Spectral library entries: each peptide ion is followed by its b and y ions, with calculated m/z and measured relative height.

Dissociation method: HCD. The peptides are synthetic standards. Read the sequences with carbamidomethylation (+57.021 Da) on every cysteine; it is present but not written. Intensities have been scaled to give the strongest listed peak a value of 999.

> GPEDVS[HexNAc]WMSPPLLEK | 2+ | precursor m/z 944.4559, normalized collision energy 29
147.11 40 y1
155.08 160 b2
276.16 70 y2
284.12 160 b3
389.24 130 y3
399.15 420 b4
498.22 370 b5
599.38 50 y5
696.43 999 y6
783.46 609 y7
914.50 509 y8
1100.58 420 y9
1390.69 60 y10

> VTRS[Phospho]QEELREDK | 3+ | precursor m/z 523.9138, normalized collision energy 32
147.11 360 y1
201.12 70 b2
262.14 380 y2
330.69 370 y5^2
357.22 50 b3
391.17 60 b6^2
395.21 130 y6^2
523.76 999 y8^2
547.28 100 y4
590.28 70 b9^2
654.80 290 b10^2
660.37 190 y5
712.31 430 b11^2
735.83 240 y11^2
781.32 80 b6
789.41 130 y6
910.37 110 b7
918.45 80 y7

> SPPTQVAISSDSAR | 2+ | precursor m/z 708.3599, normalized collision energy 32
175.12 40 y1
185.09 390 b2
282.14 70 b3
333.19 150 y3
383.19 60 b4
448.22 20 y4
511.25 110 b5
535.25 60 y5
610.32 150 b6
616.32 120 y12^2
622.28 320 y6
664.84 849 y13^2
681.36 60 b7
735.36 260 y7
794.44 40 b8
806.40 689 y8
905.47 400 y9
1033.53 170 y10
1134.57 210 y11
1231.63 999 y12

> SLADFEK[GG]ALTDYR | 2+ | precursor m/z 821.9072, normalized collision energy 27
175.12 220 y1
201.12 400 b2
272.16 120 b3
338.18 999 y2
387.19 270 b4
453.21 280 y3
490.76 50 y7^2
534.26 100 b5
554.26 649 y4
628.82 270 y9^2
663.30 120 b6
667.34 529 y5
686.33 719 y10^2
721.85 729 y11^2
738.38 909 y6
778.39 50 y12^2
905.44 280 b7
976.47 210 b8
980.52 549 y7
1089.56 270 b9
1109.56 519 y8
1190.61 100 b10
1256.63 310 y9
1305.63 180 b11
1371.65 350 y10
1442.69 250 y11

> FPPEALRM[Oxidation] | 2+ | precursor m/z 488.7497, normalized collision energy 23
166.05 60 y1
245.13 370 b2
366.69 190 y6^2
415.22 679 y7^2
471.22 10 b4
506.28 30 y4
635.32 20 y5
732.37 999 y6
829.42 20 y7

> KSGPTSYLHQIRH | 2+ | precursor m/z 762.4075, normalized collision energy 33
156.08 999 y1
273.16 100 b3
312.18 370 y2
425.26 280 y3
553.32 689 y4
626.33 350 y10^2
654.84 969 y11^2
684.87 500 b12^2
690.38 939 y5
698.36 709 y12^2
803.46 529 y6
834.44 140 b8
966.53 410 y7
971.49 120 b9
1053.56 360 y8
1251.66 170 y10
1308.68 220 y11
1395.71 310 y12

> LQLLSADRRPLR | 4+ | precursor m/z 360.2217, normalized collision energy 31
175.12 389 y1
233.16 888 y5^3
242.15 204 b2
271.18 111 y4^2
288.20 37 y2
324.19 148 y8^3
349.23 999 y5^2
355.23 37 b3
361.88 389 y9^3
385.26 222 y3
399.58 943 y10^3
406.75 19 y6^2
442.26 166 y7^2
485.78 296 y8^2
541.36 55 y4
542.32 296 y9^2
598.86 55 y10^2

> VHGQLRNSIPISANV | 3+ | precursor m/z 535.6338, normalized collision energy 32
118.09 160 y1
232.13 270 y2
237.13 370 b2
294.16 30 b3
303.17 20 y3
390.20 10 y4
403.23 20 b7^2
422.21 20 b4
446.74 400 b8^2
503.28 999 y5
535.30 20 b5
551.81 390 b10^2
600.34 20 y6
608.35 200 b11^2
651.87 110 b12^2
687.39 30 b13^2
744.41 20 b14^2
892.47 40 b8
1005.56 400 b9